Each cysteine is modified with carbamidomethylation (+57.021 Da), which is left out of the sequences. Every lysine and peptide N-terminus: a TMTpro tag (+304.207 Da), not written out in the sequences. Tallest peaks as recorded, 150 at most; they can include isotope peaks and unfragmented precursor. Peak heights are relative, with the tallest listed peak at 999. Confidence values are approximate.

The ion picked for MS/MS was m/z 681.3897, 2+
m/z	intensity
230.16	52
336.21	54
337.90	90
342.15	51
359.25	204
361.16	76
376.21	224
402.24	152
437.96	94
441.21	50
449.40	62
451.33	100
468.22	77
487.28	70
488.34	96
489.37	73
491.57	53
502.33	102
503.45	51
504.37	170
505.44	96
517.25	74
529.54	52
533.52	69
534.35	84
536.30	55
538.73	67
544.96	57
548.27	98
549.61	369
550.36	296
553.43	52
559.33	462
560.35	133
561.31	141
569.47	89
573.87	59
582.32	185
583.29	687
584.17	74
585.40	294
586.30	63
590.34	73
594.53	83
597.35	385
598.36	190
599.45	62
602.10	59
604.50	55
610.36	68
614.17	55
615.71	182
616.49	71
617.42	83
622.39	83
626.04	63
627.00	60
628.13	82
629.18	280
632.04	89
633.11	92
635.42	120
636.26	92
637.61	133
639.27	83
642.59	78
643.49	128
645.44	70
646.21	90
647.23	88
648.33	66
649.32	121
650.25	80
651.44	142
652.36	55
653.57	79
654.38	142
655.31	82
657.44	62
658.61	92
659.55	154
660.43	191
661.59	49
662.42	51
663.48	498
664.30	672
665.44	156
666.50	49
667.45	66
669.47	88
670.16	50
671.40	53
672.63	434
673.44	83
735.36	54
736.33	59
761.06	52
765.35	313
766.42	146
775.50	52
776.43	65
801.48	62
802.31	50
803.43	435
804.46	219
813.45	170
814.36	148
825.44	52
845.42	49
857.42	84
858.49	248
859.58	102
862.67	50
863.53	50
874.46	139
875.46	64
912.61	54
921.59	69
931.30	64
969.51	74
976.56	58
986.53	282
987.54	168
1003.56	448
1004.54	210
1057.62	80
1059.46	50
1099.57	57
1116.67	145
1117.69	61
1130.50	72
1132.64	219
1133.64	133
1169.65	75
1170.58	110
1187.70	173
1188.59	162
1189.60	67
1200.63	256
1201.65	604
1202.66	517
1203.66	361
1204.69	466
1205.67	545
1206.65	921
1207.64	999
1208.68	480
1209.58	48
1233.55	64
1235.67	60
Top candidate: AQGLEAELAR
Est. probability: 98%
Also possible: n/a
Calculated monoisotopic mass: 1360.7635 Da; Explained intensity: 23%; Protein match: Rootletin (CROCC, Q5TZA2); Residues: 1412-1421; Taxon: Homo sapiens; Residues the ladder does not order: L4-E5
Assigned peaks: 359.25 = y3 | 376.21 = b1 | 487.28 = b2-NH3 | 488.34 = y4 | 504.37 = b2 | 559.33 = y5 | 560.35 = y5 isotope | 561.31 = b3 | 657.44 = b4-NH3 | 671.40 = y6-NH3 | 672.63 = precursor-H2O++ | 775.50 = a5 | 801.48 = y7 | 803.43 = b5 | 804.46 = b5 isotope | 858.49 = y8 | 859.58 = y8 isotope | 874.46 = b6 | 875.46 = b6 isotope | 969.51 = y9-NH3 | 986.53 = y9 | 987.54 = y9 isotope | 1003.56 = b7 | 1004.54 = b7 isotope | 1099.57 = b8-NH3 | 1116.67 = b8 | 1117.69 = b8 isotope | 1169.65 = b9-H2O | 1187.70 = b9 | 1188.59 = b9 isotope

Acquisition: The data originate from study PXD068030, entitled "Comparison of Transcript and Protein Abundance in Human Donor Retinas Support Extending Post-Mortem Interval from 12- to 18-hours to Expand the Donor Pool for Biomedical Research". Derived from Homo sapiens. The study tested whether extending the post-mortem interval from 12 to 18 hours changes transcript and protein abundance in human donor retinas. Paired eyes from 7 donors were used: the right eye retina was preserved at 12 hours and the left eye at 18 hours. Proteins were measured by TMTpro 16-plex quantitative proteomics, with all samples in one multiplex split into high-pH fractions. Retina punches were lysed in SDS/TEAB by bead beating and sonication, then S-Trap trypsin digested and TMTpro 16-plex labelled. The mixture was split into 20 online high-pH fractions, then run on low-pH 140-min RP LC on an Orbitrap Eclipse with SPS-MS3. Sample conditions: material: retina (macular punch inferior to fovea); mixed in multiplex: post-mortem interval 12 h and 18 h, 7 donors; fraction: high pH fraction 17% acetonitrile. Proteolysis was carried out with trypsin. Spectra were recorded on Orbitrap Eclipse using CID fragmentation. Fragment m/z values are accurate only to about 0.5.